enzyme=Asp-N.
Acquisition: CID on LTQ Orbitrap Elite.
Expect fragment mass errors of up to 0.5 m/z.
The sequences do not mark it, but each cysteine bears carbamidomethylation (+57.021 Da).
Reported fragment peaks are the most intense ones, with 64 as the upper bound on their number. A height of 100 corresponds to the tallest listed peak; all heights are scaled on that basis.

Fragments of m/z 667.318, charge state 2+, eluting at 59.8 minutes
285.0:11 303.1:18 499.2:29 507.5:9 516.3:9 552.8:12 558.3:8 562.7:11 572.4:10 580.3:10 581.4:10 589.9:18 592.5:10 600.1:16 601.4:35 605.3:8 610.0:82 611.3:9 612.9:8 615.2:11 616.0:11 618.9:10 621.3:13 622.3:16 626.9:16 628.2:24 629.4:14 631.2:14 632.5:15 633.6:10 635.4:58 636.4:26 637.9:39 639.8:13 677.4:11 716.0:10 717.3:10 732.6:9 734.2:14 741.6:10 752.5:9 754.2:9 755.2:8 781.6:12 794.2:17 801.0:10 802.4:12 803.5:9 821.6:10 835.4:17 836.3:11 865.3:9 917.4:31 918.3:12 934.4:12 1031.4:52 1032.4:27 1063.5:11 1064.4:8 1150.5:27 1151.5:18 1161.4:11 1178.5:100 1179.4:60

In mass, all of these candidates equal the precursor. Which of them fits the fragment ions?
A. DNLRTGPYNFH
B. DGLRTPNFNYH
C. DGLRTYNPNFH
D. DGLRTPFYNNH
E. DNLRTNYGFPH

Selected: A, DNLRTGPYNFH. Counting the matched b and y ions gives 15 for A, 8 for B, 10 for C, 7 for D and 9 for E.

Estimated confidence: 99%
Explained peaks: b10 1178.5, y10(2+) 610.0, b10+i 1179.4, b9 1031.4, b8 917.4, b4 499.2, a10 1150.5, b9+i 1032.4, y2 303.1, y7 835.4, y6 734.2, b8+i 918.3, y9(2+) 552.8, y7+i 836.3, y2-H2O 285.0, b10-NH3 1161.4, y5 677.4, y4 580.3, b7 754.2